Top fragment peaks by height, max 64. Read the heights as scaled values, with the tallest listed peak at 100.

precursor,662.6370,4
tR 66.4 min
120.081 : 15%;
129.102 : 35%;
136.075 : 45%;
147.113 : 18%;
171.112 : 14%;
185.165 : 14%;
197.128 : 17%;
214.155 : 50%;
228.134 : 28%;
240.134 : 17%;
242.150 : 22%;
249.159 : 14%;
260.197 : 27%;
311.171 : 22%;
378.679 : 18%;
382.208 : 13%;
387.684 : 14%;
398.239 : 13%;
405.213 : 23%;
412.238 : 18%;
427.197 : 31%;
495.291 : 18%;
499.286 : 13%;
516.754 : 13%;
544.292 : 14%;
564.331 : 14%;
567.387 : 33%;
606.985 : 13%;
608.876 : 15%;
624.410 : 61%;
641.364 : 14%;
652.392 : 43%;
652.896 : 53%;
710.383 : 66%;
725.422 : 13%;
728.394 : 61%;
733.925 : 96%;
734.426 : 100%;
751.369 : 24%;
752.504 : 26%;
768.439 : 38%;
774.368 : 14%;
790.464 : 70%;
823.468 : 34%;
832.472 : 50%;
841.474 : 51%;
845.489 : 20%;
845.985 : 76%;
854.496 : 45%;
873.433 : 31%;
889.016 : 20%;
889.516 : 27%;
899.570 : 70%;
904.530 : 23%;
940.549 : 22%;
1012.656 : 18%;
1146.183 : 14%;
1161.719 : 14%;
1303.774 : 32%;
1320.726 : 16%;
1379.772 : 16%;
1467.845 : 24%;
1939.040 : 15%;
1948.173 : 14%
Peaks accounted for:
- y1 +K, 147.11
- y2 +I, 260.20
- y5 +PPL, 567.39
- y6 +G, 624.41
- y7 +K, 752.50
- y8 +F, 899.57
- y9 +I, 1012.66
- y11++ +GF, 608.88
- y12 +S, 1303.77
- y12++, 652.39
- y13++ +Y, 733.93
- y14++ +I, 790.46
- y15++ +Q, 854.50
- b7, 641.36
- b8 +S, 728.39
- b9 +L, 841.47
- b10 +V, 940.55
- y1-H2O, 129.10
- y15-H2O++, 845.49
- y15-NH3++, 845.99
- b2-H2O, 240.13
- b5-H2O, 495.29
- b8-H2O, 710.38
- b9-H2O, 823.47
- b9-H2O++, 412.24
- internal-QI-CO, 214.16
- internal-VQ, 228.13
- internal-QI, 242.15
- internal-QIY, 405.21
- immonium F, 120.08
- immonium Y, 136.08
- y12++ isotope, 652.90
- y13++ isotope, 734.43
Peptide: EKIAAGASLVQIYSGFIFKGPPLIK 0.99
Molecular formula: C127H203N29O32
Calculated mass: 2646.5149 Da
Explained intensity: 69%
Bond coverage: 15 of 24
Precursor neutral mass: 2646.519 Da

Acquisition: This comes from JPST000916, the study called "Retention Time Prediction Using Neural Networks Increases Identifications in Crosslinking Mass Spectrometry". Organism of origin: Escherichia coli. Sample details: material: Fanconi anaemia monoubiquitin ligase complex; extract: SCX fractionation; fraction: SCX 25 to 28. Digestion enzyme: trypsin. MS instrument: Q Exactive.